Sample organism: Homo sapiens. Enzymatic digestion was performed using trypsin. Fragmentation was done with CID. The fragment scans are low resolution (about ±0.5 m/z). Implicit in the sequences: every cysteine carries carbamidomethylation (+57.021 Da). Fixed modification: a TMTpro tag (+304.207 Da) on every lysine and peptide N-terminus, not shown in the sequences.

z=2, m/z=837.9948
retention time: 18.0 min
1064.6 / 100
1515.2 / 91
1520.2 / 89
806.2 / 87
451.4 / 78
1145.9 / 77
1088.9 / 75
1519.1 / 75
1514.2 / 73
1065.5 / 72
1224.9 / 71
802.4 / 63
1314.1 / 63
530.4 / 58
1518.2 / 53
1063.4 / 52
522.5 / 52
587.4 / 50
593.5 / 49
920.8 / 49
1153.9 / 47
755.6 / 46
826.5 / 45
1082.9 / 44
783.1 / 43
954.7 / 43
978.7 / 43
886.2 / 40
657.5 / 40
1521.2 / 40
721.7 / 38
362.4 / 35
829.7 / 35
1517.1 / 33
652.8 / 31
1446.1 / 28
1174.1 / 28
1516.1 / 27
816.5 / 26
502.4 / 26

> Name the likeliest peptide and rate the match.
GPAGPAAQQAAK [very high, 99%]

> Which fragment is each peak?
y(1) (451.4) | y(2) (522.5) | y(3) (593.5) | y(4) (721.7) | y(6) (920.8) | y(8) (1088.9) | y(9) (1145.9) | y(11) (1314.1) | y(11) 2+ (657.5) | b(1) (362.4) | b(3) (530.4) | b(4) (587.4) | b(6) (755.6) | b(7) (826.5) | b(8) (954.7) | b(9) (1082.9) | b(10) (1153.9) | b(11) (1224.9) | a(3) (502.4)

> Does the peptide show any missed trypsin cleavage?
Count: 0.